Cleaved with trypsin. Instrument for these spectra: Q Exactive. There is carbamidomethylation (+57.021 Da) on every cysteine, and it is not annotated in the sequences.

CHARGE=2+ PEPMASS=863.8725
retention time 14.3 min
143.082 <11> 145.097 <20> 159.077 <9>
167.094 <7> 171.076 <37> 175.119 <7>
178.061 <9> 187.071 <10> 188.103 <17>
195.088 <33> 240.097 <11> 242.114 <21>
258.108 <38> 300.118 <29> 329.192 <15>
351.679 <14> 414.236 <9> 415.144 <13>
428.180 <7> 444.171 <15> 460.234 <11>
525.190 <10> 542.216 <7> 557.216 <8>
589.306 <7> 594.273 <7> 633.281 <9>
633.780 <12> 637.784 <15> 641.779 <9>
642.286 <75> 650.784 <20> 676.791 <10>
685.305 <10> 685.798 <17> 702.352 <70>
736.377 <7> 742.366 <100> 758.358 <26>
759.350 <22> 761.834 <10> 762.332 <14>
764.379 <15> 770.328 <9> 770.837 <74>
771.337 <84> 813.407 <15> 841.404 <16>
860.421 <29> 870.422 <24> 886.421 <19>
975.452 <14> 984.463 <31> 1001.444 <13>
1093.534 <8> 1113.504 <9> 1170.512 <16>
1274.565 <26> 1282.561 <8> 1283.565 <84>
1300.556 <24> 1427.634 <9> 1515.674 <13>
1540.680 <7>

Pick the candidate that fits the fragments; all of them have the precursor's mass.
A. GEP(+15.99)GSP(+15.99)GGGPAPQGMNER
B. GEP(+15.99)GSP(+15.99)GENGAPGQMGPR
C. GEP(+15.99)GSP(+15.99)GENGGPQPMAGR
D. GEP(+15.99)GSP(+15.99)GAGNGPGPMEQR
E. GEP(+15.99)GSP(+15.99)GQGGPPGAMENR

B, i.e. GEP(+15.99)GSP(+15.99)GENGAPGQMGPR. b and y ions that find a matching peak: 13 for A, 19 for B, 16 for C, 13 for D and 13 for E.

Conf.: 90%
Identified fragments:
143.082: int(P(+15.99)G-28)
159.077: a2
171.076: int(P(+15.99)G)
175.119: y1
187.071: b2
240.097: int(P(+15.99)GS-18)
258.108: int(P(+15.99)GS)
300.118: b3
329.192: y3
444.171: b5
460.234: y4
542.216: int(P(+15.99)GENGA)
557.216: b6
633.281: y13-18^2
633.780: y13-17^2
642.286: y13^2
676.791: y14-18^2
685.798: y14^2
742.366: y7
761.834: y16-18^2
762.332: y16-17^2
770.837: y16^2
771.337: y16^2 isotope
813.407: y8
870.422: y9
984.463: y10
1113.504: y11
1170.512: y12
1283.565: y13
1427.634: y15
1540.680: y16